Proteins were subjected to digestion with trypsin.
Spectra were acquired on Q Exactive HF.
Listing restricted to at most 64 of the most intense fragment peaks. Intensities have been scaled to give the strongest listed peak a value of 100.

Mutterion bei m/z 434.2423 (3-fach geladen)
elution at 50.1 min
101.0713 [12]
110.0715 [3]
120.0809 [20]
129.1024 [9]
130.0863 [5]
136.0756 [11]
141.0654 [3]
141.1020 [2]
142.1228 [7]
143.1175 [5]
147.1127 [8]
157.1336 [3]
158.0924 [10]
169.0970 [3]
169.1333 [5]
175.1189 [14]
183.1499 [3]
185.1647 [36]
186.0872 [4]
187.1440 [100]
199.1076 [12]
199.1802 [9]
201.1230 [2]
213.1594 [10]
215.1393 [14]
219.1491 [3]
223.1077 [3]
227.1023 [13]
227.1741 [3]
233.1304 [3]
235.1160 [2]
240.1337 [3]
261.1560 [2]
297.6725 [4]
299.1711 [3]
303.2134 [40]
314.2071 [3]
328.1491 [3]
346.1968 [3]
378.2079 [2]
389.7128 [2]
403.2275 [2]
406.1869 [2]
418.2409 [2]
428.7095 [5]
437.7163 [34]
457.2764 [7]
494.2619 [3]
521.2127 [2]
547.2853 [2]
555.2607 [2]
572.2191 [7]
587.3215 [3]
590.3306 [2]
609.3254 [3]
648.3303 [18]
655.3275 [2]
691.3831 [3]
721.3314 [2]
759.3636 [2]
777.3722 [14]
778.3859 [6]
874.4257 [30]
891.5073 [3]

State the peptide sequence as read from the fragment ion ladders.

The 3+ precursor ion, m/z 434.2423, has neutral mass 1299.705 Da.

Starting from water plus a proton (19.018), the y series reads from the C-terminus:
y1 175.1189: +156.1011 = R
y2 303.2134: +128.0945 = K
y3 418.2409: +115.0275 = D
y4 547.2853: +129.0444 = E
y5 648.3303: +101.0450 = T
y6 777.3722: +129.0419 = E
y7 874.4257: +97.0535 = P
Remainder from the last y ion to MH+: 426.29 = an unread stretch

b ladder, read from the N-terminal end, beginning with a proton (1.007):
b2 215.1393: +214.1320 = a mass that would fit L/I + T
b3 314.2071: +99.0678 = V

The complement of y 874.4257 lies 113.09 from b 314.2071: L/I

What the steps support is [214.1320]VLPETEDKR; they leave the rest open. I and L are not distinguished.

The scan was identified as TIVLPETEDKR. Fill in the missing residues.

214.1320 Da is TI, whose residues add up to 214.132.
Calculated mass 1299.703 Da; observed 1299.705 Da.

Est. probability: 99%
Assignments: a2 187.1440, y2 303.2134, int IV-28 185.1647, y7^2+ 437.7163, y7 874.4257, y5 648.3303, y1 175.1189, b2 215.1393, y6 777.3722, int PE 227.1023, int PE-28 199.1076, y1-17 158.0924, int IV 213.1594, int PETED 572.2191, y6 iso1 778.3859, y7-18^2+ 428.7095, int PET 328.1491, y8^2+ 494.2619, b3 314.2071, y6-18 759.3636, y4 547.2853, y3 418.2409